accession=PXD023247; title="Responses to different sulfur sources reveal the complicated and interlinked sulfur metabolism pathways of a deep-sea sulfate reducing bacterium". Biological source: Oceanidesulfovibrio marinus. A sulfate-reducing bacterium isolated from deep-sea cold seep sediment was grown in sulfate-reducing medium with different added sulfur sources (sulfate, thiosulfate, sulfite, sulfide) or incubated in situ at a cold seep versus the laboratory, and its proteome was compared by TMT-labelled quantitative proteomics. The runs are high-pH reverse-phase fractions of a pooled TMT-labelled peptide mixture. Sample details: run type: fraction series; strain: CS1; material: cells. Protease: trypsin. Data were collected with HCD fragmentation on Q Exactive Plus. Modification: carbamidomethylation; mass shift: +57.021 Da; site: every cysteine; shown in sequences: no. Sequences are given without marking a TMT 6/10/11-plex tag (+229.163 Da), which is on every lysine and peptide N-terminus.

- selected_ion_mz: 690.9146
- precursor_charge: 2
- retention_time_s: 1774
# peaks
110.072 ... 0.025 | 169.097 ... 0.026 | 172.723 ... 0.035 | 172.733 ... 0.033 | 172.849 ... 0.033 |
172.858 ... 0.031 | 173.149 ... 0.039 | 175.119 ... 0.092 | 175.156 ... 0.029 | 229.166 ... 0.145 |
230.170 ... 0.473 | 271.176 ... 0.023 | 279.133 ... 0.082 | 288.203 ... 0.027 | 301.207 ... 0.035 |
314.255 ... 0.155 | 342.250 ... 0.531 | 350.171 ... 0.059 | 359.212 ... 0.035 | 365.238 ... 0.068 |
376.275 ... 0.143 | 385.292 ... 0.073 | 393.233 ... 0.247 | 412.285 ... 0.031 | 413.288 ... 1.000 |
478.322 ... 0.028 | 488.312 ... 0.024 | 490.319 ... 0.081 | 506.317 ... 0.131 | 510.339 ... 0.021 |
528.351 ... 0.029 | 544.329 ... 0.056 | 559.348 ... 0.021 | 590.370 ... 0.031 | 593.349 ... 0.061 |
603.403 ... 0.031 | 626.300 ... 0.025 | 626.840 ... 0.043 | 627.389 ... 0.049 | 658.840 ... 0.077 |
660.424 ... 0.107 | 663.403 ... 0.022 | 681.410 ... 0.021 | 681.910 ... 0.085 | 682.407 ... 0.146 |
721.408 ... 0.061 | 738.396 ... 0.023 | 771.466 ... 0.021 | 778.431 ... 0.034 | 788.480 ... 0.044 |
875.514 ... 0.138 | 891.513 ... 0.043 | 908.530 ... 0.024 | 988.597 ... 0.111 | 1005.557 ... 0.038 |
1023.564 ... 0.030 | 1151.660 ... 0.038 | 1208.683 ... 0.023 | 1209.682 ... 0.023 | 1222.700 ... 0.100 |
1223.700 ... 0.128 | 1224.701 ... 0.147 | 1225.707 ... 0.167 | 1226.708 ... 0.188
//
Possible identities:
  YLSQGLNK (prob. 0.99)
Mods: only the fixed ones
Matched intensity: 35%
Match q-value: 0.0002
Protein: DUF169 domain-containing protein (DQK91_05630, A0A6P1ZJ98)
Organism: Oceanidesulfovibrio marinus
Assigned peaks: 230.17 (intact tag) | 365.24 (a1) | 376.28 (y1) | 393.23 (b1) | 478.32 (a2) | 488.31 (b2-H2O) | 490.32 (y2) | 506.32 (b2) | 593.35 (b3) | 603.40 (y3) | 660.42 (y4) | 681.91 (p-H2O^2+) | 682.41 (p-NH3^2+) | 721.41 (b4) | 778.43 (b5) | 788.48 (y5) | 875.51 (y6) | 891.51 (b6) | 988.60 (y7) | 1005.56 (b7)